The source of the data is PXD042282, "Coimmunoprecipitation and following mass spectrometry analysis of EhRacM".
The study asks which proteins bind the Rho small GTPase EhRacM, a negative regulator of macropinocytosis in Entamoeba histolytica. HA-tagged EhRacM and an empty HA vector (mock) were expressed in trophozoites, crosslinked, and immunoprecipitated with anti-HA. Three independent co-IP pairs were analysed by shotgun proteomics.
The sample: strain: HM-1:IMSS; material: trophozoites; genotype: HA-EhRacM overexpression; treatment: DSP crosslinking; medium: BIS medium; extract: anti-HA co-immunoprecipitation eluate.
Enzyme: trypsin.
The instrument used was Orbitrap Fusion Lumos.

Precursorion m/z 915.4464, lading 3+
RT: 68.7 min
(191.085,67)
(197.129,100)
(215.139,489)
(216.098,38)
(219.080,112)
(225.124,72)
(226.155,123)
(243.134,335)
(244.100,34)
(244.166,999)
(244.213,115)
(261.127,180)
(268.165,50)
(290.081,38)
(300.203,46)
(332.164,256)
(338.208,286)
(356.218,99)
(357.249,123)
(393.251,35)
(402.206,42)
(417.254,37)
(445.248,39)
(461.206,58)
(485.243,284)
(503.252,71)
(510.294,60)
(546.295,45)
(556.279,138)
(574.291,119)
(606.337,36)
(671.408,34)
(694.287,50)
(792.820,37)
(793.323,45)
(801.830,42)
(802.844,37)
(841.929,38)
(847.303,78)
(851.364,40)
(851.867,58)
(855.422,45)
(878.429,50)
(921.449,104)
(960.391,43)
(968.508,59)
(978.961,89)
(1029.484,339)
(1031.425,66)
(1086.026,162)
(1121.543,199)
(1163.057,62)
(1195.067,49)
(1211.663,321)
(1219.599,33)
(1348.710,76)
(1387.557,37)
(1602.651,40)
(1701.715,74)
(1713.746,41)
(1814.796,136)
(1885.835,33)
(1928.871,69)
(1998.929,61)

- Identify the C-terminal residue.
  K, that is, lysine.

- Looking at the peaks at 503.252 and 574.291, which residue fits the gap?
  Spacing 71.039 -> alanine (A), residue mass 71.037.

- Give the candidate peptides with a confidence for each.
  {"EILM[Oxidation]AITDC[Carbamidomethyl]GFEHPSEVQSQVIPK": 0.99}

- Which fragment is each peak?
  y2 = 244.166, y3 = 357.249, y6 = 671.408, y11 = 1211.663, y11²⁺ = 606.337, y16²⁺ = 921.449, y17²⁺ = 978.961, y18²⁺ = 1029.484, y19²⁺ = 1086.026, y20²⁺ = 1121.543, y21²⁺ = 1195.067, b2 = 243.134, b3 = 356.218, b4 = 503.252, b5 = 574.291, y2-H2O = 226.155, y21-CH4SO²⁺ = 1163.057, b2-H2O = 225.124, b3-H2O = 338.208, b4-H2O = 485.243, b5-CH4SO = 510.294, b5-H2O = 556.279, a2 = 215.139, a5 = 546.295, internal M[Oxidation]A-CO = 191.085, internal QS = 216.098, internal M[Oxidation]A = 219.080, internal LM[Oxidation] = 261.127, internal LM[Oxidation]A = 332.164, internal ILM[Oxidation]A = 445.248

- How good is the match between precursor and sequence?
  With a calculated m/z of 915.4472, the error comes to -0.8 ppm.

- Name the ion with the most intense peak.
  m/z: 244.166 | Ion: y2 | Description: the last 2 residues (PK), charge 1+

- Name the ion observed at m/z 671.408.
  Identity of m/z 671.408: y6 - the last 6 residues (SQVIPK), charge 1+.

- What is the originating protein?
  RNA helicase (EHI_151600, C4LSK1), residues 43 to 66 (shared; other genes: 1).